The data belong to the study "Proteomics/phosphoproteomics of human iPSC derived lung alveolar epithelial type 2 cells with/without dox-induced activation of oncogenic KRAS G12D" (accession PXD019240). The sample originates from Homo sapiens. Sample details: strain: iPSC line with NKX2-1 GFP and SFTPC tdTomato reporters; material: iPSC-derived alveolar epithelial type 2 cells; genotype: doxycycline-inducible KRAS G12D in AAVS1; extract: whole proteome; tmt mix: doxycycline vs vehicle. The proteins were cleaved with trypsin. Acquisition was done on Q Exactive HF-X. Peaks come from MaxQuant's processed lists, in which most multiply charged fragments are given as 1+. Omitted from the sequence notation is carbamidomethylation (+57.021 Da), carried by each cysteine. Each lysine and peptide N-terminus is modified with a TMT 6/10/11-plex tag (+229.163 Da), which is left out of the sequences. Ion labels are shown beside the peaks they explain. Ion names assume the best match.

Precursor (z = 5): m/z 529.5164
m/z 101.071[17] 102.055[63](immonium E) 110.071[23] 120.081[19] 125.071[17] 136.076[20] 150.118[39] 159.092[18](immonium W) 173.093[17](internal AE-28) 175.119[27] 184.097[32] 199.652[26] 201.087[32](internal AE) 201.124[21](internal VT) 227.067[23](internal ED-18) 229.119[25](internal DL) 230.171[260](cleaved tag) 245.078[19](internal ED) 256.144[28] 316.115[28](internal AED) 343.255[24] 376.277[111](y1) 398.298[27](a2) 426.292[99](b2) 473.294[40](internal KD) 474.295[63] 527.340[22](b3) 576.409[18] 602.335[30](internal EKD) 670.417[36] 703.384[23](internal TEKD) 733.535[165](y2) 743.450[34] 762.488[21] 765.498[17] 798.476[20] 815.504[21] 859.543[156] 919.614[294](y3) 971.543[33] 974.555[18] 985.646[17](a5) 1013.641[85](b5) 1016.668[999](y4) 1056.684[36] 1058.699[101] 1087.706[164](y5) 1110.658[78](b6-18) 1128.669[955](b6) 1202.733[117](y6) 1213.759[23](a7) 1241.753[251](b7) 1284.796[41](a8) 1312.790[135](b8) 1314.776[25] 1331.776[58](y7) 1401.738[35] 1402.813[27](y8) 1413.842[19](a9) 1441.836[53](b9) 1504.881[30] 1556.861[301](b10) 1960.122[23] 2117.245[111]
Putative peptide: PVTEKDLAEDAPWKK
Posterior probability: 0.99
Modified residues: only the fixed ones
Calculated monoisotopic mass: 2642.5455 Da
Precursor error: +0.1 ppm
Intensity explained: 81%
Backbone bonds with an ion: 12 of 14
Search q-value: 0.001
From protein: Filamin-B (FLNB, O75369)
Protein positions: 2-16
Organism: Homo sapiens
Observed mass: 2642.546 Da
Order not shown by the fragments: P1-V2, E4-K5